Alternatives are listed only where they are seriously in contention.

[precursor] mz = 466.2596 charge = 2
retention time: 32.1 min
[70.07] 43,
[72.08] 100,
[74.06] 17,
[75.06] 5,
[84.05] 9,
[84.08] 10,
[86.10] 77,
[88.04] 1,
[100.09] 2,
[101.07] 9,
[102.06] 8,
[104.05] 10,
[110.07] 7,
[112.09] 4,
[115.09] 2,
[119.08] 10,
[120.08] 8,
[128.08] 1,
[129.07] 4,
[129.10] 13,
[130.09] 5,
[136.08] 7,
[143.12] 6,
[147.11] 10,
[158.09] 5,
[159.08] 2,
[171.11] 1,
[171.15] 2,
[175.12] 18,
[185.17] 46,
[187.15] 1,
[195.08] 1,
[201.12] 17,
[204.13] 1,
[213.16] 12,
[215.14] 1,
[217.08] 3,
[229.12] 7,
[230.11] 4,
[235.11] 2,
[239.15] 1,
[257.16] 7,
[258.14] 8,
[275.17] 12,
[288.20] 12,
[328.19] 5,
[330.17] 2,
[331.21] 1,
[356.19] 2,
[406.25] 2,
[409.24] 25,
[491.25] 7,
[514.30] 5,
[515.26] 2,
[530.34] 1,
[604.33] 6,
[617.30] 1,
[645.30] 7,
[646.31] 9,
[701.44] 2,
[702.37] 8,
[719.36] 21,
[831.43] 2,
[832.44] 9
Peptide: VLDLTDQK [0.99]
PTMs: none; Calculated monoisotopic mass: 930.5022 Da; Precursor error: +2.6 ppm; Explained intensity: 64%; Bond coverage: 6 of 7; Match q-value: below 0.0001; Protein: Poly(R)-hydroxyalkanoic acid synthase, class I (Pden_0958, A1B0M5); Location: 497-504; Protein's organism: Paracoccus denitrificans; Precursor neutral mass: 930.505 Da
Annotation:
72.08,immonium V
74.06,immonium T
84.05,immonium Q-NH3
84.08,immonium K-NH3
86.10,immonium L/I
88.04,immonium D
101.07,immonium Q
129.10,y(1)-H2O
130.09,y(1)-NH3
147.11,y(1)
185.17,a(2)
187.15,internal-LT-CO
201.12,internal-LD-CO
213.16,b(2)
215.14,internal-LT
217.08,internal-TD
229.12,internal-LD
257.16,y(2)-H2O
258.14,y(2)-NH3
275.17,y(2)
328.19,b(3)
330.17,internal-DLT
491.25,y(4)
604.33,y(5)
719.36,y(6)
832.44,y(7)

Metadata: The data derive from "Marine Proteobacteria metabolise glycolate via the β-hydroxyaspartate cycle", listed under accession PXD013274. The sample was obtained from Paracoccus denitrificans PD1222. Experimental condition: strain: PD1222; material: cells; time: mid-exponential phase; extract: SDS lysate, tryptic peptides (SP3). The digestion used trypsin. Instrument: Q Exactive.